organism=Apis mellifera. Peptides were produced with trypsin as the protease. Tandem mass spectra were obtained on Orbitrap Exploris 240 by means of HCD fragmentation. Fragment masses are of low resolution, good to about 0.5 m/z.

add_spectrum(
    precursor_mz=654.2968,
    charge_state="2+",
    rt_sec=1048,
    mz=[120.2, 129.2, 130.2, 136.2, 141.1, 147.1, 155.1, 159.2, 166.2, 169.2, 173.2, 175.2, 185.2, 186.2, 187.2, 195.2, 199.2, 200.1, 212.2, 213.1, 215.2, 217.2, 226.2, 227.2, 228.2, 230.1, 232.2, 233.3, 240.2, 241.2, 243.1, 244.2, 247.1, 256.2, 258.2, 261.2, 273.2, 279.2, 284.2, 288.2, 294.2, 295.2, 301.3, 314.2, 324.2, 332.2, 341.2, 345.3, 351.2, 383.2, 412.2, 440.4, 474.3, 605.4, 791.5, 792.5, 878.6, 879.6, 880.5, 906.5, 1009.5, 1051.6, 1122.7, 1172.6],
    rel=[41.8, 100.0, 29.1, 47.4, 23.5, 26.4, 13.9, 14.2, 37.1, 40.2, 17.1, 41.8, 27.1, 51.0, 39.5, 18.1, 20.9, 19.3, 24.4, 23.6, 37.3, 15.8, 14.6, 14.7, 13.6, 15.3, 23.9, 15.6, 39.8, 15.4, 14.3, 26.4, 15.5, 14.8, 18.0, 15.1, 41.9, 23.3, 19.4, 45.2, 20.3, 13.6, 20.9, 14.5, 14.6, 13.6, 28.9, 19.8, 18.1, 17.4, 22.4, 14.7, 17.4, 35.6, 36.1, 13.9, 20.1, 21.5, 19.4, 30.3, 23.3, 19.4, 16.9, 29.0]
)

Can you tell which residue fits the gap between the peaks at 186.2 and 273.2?
The gap amounts to 87.0; the matching residue is serine (S) at residue mass 87.0.

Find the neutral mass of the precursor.
Subtract 1.00728 from the m/z and multiply the result by 2: 1306.579 Da.

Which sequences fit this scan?
#1 ANSEDSVMEIGR (confident, 99%)

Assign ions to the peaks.
186.2 b(2); 273.2 b(3); 175.2 y(1); 169.2 b(2)-NH3; 215.2 y(2)-NH3; 791.5 y(7); 605.4 y(5); 906.5 y(8); 232.2 y(2); 345.3 y(3); 474.3 y(4); 1122.7 y(10); 256.2 b(3)-NH3; 792.5 y(7) isotope

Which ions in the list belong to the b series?
b2 and b3.

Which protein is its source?
eIF-4F 25 kDa subunit (551901, A0A7M7LTK0), residues 166 to 177.

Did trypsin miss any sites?
The peptide contains none.